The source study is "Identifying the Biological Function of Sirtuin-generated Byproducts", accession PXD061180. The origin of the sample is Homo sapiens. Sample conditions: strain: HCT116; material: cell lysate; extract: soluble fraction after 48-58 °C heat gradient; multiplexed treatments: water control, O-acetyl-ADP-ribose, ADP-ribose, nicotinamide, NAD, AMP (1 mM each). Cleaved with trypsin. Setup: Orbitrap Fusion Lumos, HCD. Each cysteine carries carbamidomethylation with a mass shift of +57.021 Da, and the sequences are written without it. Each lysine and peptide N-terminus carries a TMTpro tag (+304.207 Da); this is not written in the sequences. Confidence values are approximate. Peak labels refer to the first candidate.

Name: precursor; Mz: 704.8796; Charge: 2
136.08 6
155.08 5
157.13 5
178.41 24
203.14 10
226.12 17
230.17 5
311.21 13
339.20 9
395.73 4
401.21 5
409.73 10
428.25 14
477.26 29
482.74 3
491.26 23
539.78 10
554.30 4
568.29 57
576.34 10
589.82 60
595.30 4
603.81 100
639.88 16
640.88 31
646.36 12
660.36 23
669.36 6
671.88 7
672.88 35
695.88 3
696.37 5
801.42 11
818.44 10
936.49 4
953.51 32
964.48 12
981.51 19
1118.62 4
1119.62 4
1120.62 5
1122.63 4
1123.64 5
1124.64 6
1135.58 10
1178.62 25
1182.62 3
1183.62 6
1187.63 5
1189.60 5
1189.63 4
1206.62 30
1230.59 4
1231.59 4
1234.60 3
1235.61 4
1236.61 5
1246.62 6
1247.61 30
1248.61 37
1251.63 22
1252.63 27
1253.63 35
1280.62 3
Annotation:
y2 203.14
y5 428.25
b2 576.34
b4 818.44
b5 981.51
b5^2+ 491.26
b6^2+ 539.78
b7 1135.58
b7^2+ 568.29
b8 1206.62
b8^2+ 603.81
b9^2+ 660.36
b4-NH3 801.42
b5-NH3 964.48
b5-NH3^2+ 482.74
b8-NH3 1189.60
b8-NH3^2+ 595.30
a5 953.51
a8 1178.62
precursor-H2O^2+ 695.88
precursor-NH3^2+ 696.37
internal-PGA 226.12
internal-PGAI 339.20
Y immonium 136.08
Best match: RDQNYPGAIA 99%
PTMs: only the fixed ones
Monoisotopic mass: 1407.7431 Da
Cleavages seen: 7 of 9
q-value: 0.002
Organism: Achromobacter lyticus
Measured neutral mass: 1407.745 Da
Specificity: one end was not made by the enzyme